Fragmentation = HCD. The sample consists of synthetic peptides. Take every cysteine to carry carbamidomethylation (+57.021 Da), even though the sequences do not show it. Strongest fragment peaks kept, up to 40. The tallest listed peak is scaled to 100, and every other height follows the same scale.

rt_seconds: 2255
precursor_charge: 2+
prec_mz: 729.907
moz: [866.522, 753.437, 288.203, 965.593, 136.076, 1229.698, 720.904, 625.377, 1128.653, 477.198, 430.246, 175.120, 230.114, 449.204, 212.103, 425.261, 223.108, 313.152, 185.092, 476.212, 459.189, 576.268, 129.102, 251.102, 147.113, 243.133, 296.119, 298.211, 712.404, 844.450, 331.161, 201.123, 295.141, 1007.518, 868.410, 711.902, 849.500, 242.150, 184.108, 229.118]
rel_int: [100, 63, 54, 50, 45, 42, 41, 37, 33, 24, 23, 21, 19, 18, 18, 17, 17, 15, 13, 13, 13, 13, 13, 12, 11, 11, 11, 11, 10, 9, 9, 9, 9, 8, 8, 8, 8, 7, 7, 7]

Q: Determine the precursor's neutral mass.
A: First m/z − 1.00728, then × 2: 1457.799 Da.

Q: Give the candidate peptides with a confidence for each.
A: QTTYVLQSLHLR (99%)

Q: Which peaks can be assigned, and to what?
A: 866.52 y7 | 753.44 y6 | 288.20 y2 | 965.59 y8 | 136.08 immonium Y | 1229.70 y10 | 720.90 precursor-H2O(2+) | 625.38 y5 | 1128.65 y9 | 477.20 b4-NH3 | 175.12 y1 | 230.11 b2 | 212.10 b2-H2O | 425.26 y3 | 313.15 b3-H2O | 476.21 b4-H2O | 576.27 b5-NH3 | 331.16 b3 | 201.12 internal SL | 849.50 y7-NH3 | 242.15 internal LQ

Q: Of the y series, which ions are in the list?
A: y1, y2, y3, y5, y6, y7, y8, y9 and y10.